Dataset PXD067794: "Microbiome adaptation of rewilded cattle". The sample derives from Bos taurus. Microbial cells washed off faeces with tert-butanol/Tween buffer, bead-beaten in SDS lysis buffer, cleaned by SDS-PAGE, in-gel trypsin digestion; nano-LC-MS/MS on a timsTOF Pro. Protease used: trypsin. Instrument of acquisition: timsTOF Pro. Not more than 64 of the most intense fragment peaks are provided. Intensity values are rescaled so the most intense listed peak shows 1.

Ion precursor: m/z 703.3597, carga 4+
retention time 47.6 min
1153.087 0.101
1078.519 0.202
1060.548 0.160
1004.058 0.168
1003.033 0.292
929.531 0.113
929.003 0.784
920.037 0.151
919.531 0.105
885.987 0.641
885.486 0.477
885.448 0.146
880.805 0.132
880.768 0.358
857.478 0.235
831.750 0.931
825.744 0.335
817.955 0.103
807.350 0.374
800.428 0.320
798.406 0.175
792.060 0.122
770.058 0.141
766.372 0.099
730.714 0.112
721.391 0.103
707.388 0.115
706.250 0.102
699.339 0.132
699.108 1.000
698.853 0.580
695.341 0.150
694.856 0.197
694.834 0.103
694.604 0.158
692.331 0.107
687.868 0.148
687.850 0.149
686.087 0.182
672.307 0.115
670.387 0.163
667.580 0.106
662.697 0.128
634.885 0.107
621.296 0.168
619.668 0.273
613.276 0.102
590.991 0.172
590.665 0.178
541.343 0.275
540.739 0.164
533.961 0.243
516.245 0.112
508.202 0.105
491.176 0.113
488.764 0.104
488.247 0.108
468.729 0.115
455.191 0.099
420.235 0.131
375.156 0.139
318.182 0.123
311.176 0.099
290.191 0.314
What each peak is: {"y11^2": 634.885, "y14^2 +TDD": 800.428, "y14^3": 533.961, "y16^2 +GI": 885.486, "y16^3": 590.665, "y17^2 +S": 929.003, "y17^3": 619.668, "y20^3 +ADF": 730.714, "y21^2 +D": 1153.087, "y23^3 +TS": 831.750, "y24^3 +F": 880.768, "b2 +(cam)-IF": 318.182, "b5 +TSD": 621.296, "b6 +A": 692.331, "b7 +D": 807.350, "b4-18": 488.247, "a2": 290.191, "precursor-18^4": 698.853, "precursor-17^4": 699.108, "y16^2+i": 885.987}
Candidate: (cam)-IFTSDADFSGITDDHKLAVSHVIHK
Estimated confidence: very low
Other candidates: nothing close